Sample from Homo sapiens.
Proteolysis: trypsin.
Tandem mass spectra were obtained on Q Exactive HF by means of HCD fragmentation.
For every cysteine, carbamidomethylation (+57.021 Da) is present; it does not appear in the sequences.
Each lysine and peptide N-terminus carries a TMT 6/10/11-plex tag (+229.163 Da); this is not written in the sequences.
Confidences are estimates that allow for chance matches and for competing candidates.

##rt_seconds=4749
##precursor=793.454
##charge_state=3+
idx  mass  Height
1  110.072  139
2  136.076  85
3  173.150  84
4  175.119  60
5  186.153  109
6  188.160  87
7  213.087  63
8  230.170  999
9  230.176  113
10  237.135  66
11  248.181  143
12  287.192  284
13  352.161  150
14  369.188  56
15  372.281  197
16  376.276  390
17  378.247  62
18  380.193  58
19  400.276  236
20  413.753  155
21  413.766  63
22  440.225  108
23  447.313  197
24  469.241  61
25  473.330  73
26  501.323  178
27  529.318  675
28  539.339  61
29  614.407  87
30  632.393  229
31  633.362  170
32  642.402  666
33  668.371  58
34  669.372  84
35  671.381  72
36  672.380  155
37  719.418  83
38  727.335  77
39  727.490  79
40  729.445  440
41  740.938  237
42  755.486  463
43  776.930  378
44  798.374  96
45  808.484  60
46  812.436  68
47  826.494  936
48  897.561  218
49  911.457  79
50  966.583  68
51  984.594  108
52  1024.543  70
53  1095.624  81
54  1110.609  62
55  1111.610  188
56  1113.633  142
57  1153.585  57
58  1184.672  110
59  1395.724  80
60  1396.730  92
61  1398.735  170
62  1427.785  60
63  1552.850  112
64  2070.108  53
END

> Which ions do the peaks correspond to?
{"376.276": "y1 +K", "447.313": "y2 +A", "632.393": "y4 +GQ", "729.445": "y5 +P", "826.494": "y6 +P", "413.753": "y6(2+)", "633.362": "y10(2+)", "812.436": "y14(2+)", "287.192": "b1 +G", "400.276": "b2 +L", "529.318": "b3 +E", "642.402": "b4 +L", "755.486": "b5 +L", "897.561": "b7 +AA", "984.594": "b8 +S", "1113.633": "b9 +E", "1184.672": "b10 +A", "719.418": "b12(2+) +PR", "1552.850": "b13 +D", "776.930": "b13(2+)", "966.583": "b8-H2O", "1095.624": "b9-H2O", "372.281": "a2", "501.323": "a3", "614.407": "a4", "727.490": "a5", "213.087": "internal DP", "369.188": "internal PRD", "380.193": "internal PPGQ", "440.225": "internal APRD", "230.170": "cleaved tag"}

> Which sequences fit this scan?
GLELLAASEAPRDPPGQAK [almost certain, 99%]

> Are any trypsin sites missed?
The peptide has 1, after R12.

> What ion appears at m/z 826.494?
The peak at m/z 826.494 is the ion y6, which here means the last 6 residues (PPGQAK), charge 1+.

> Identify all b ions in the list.
b1, b2, b3, b4, b5, b7, b8, b9, b10, b12 and b13.

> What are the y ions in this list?
y1, y2, y4, y5, y6, y10 and y14.